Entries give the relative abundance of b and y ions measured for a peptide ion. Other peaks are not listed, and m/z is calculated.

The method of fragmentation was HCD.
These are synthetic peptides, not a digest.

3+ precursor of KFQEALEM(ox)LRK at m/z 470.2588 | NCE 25
- 147.113   84 y1
- 267.140   36 b4(2+)
- 276.171   72 b2
- 282.170   229 y4(2+)
- 302.658   84 b5(2+)
- 303.214   60 y2
- 346.692   145 y5(2+)
- 359.200   24 b6(2+)
- 403.234   108 y6(2+)
- 404.229   48 b3
- 416.298   145 y3
- 423.721   12 b7(2+)
- 438.752   133 y7(2+)
- 503.273   120 y8(2+)
- 533.272   133 b4
- 563.333   193 y4
- 567.303   361 y9(2+)
- 604.309   265 b5
- 631.832   108 b10(2+)
- 640.837   1000 y10(2+)
- 692.376   193 y5
- 717.393   120 b6
- 805.460   60 y6
- 846.436   48 b7
- 876.497   36 y7
- 1005.540   60 y8

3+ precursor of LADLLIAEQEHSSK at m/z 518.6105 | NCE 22
- 185.128   190 b2
- 300.155   100 b3
- 321.177   20 y3
- 413.239   50 b4
- 458.212   70 y8(2+)
- 514.754   210 y9(2+)
- 526.324   50 b5
- 571.296   210 y10(2+)
- 627.838   110 y11(2+)
- 639.408   10 b6
- 685.352   1000 y12(2+)
- 715.337   20 y6
- 720.870   510 y13(2+)
- 844.380   20 y7
- 915.417   60 y8
- 1028.501   20 y9

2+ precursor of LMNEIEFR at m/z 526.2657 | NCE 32
- 175.119   100 y1
- 245.132   120 b2
- 322.187   200 y2
- 359.175   40 b3
- 451.230   150 y3
- 488.217   20 b4
- 564.314   240 y4
- 693.357   180 y5
- 807.400   1000 y6
- 938.440   250 y7

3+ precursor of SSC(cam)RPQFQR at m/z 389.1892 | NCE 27
- 175.071   90 b2
- 175.119   80 y1
- 246.105   10 b4(2+)
- 303.178   30 y2
- 338.182   30 y5(2+)
- 416.233   120 y6(2+)
- 450.246   50 y3
- 496.248   1000 y7(2+)
- 539.764   680 y8(2+)
- 578.305   20 y4
- 675.357   100 y5

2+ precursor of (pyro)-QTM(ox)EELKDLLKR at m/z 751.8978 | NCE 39
- 175.119   1000 y1
- 213.087   350 b2
- 303.214   280 y2
- 360.122   400 b3
- 386.756   70 y6(2+)
- 416.298   250 y3
- 443.298   100 y7(2+)
- 489.165   280 b4
- 507.819   50 y8(2+)
- 529.382   930 y4
- 572.340   40 y9(2+)
- 618.208   50 b5
- 644.409   820 y5
- 645.858   10 y10(2+)
- 772.504   730 y6
- 885.588   520 y7
- 974.414   30 b8
- 1014.631   230 y8
- 1143.673   130 y9

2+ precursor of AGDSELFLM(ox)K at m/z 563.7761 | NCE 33
- 129.066   577 b2
- 147.113   318 y1
- 244.093   506 b3
- 294.148   765 y2
- 331.125   153 b4
- 407.232   694 y3
- 442.233   24 y7(2+)
- 460.167   82 b5
- 554.301   1000 y4
- 667.385   835 y5
- 796.427   329 y6
- 883.459   424 y7
- 998.486   177 y8
- 1055.508   212 y9

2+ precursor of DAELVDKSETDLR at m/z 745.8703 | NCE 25
- 175.119   65 y1
- 187.071   129 b2
- 288.203   1000 y2
- 316.114   484 b3
- 429.198   355 b4
- 504.278   65 y4
- 528.266   129 b5
- 531.775   65 y9(2+)
- 588.317   258 y10(2+)
- 633.320   65 y5
- 643.293   32 b6
- 652.838   129 y11(2+)
- 688.357   226 y12(2+)
- 720.352   290 y6
- 848.447   258 y7
- 963.474   516 y8
- 1062.543   323 y9
- 1175.627   65 y10
- 1203.538   516 b11

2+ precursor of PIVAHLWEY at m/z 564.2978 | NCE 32
- 182.081   850 y1
- 211.144   650 b2
- 259.658   160 b5(2+)
- 310.213   160 b3
- 311.124   100 y2
- 316.200   190 b6(2+)
- 381.250   200 b4
- 409.240   300 b7(2+)
- 473.761   390 b8(2+)
- 497.203   70 y3
- 518.309   880 b5
- 610.287   20 y4
- 631.393   1000 b6
- 747.346   170 y5
- 817.472   310 b7
- 818.383   100 y6
- 917.452   370 y7
- 946.515   240 b8
- 1030.536   160 y8

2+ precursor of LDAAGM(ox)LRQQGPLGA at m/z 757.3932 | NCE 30
- 147.076   140 y2
- 229.118   820 b2
- 260.160   80 y3
- 300.155   1000 b3
- 357.213   760 y4
- 371.193   210 b4
- 414.235   770 y5
- 542.293   180 y6
- 575.249   180 b6
- 579.290   660 b11(2+)
- 627.817   440 b12(2+)
- 643.338   120 y13(2+)
- 670.352   610 y7
- 684.359   240 b13(2+)
- 712.869   190 b14(2+)
- 826.453   680 y8
- 844.435   390 b8
- 939.537   470 y9
- 972.493   310 b9
- 1086.572   250 y10
- 1100.552   800 b10
- 1143.594   750 y11
- 1157.573   860 b11
- 1214.631   290 y12
- 1285.668   120 y13

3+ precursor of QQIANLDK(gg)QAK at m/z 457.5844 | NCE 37
- 147.113   670 y1
- 218.150   610 y2
- 257.124   320 b2
- 346.208   370 y3
- 370.208   220 b3
- 555.289   120 b5
- 588.346   840 y4
- 703.373   1000 y5
- 816.457   460 y6
- 930.500   130 y7
- 1001.537   110 y8

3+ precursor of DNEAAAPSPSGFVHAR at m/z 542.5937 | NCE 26
- 175.119   10 y1
- 230.077   260 b2
- 359.120   200 b3
- 383.215   50 y3
- 430.157   90 b4
- 435.733   580 y8(2+)
- 479.249   130 y9(2+)
- 482.283   40 y4
- 501.194   70 b5
- 527.775   1000 y10(2+)
- 563.294   420 y11(2+)
- 572.231   40 b6
- 598.812   160 y12(2+)
- 629.352   10 y5
- 634.331   140 y13(2+)
- 686.373   50 y6
- 698.852   30 y14(2+)
- 773.405   60 y7
- 870.458   290 y8
- 957.490   90 y9
- 1054.543   130 y10

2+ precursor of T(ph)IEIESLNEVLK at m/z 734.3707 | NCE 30
- 147.113   170 y1
- 260.197   150 y2
- 295.105   80 b2
- 359.265   50 y3
- 424.148   100 b3
- 488.308   60 y4
- 602.351   210 y5
- 715.435   160 y6
- 802.467   660 y7
- 931.509   1000 y8
- 1044.594   870 y9
- 1173.636   670 y10
- 1286.720   190 y11